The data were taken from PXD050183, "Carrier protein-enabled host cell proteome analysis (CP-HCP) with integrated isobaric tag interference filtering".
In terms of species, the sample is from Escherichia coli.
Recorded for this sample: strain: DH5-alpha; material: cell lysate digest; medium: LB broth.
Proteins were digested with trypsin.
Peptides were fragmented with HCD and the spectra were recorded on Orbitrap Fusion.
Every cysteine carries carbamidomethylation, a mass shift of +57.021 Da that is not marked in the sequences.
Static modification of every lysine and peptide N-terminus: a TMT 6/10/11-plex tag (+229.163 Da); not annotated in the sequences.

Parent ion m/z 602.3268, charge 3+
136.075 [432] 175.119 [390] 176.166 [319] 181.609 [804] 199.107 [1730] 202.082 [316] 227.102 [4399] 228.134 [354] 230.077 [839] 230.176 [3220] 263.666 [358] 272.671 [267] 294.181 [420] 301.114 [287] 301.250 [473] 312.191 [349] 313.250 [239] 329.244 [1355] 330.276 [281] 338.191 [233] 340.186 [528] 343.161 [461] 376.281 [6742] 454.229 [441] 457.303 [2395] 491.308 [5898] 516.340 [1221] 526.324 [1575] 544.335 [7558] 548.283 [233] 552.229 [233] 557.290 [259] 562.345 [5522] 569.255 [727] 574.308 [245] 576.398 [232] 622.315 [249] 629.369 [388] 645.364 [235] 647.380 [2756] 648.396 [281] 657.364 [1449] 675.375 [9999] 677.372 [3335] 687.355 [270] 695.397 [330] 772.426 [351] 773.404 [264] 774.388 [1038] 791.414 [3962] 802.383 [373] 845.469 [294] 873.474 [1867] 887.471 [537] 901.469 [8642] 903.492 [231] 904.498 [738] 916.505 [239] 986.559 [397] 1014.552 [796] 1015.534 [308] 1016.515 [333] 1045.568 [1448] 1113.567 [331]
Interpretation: VQSMPEINDADK 99%
Formula: C71[13C]8H131N17[15N]2O26S
Precursor error: +7.9 ppm
Explained intensity: 85%
Bonds covered: 11 of 11
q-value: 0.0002
Taxon: Escherichia coli
Neutral mass: 1803.959 Da
Assigned peaks:
376.281 → y1
491.308 → y2
562.345 → y3
677.372 → y4
791.414 → y5
904.498 → y6
329.244 → b1
457.303 → b2
544.335 → b3
675.375 → b4
772.426 → b5
901.469 → b6
1014.552 → b7
272.671 → y3-18^2
773.404 → y5-18
774.388 → y5-17
887.471 → y6-17
1015.534 → y7-18
1016.515 → y7-17
1113.567 → y8-17
557.290 → y8-17^2
622.315 → y9-18^2
526.324 → b3-18
657.364 → b4-18
301.250 → a1
516.340 → a3
647.380 → a4
873.474 → a6
986.559 → a7
199.107 → PE-28 internal
202.082 → ND-28 internal
227.102 → PE internal
228.134 → IN internal
230.077 → ND internal
301.114 → NDA internal
343.161 → IND internal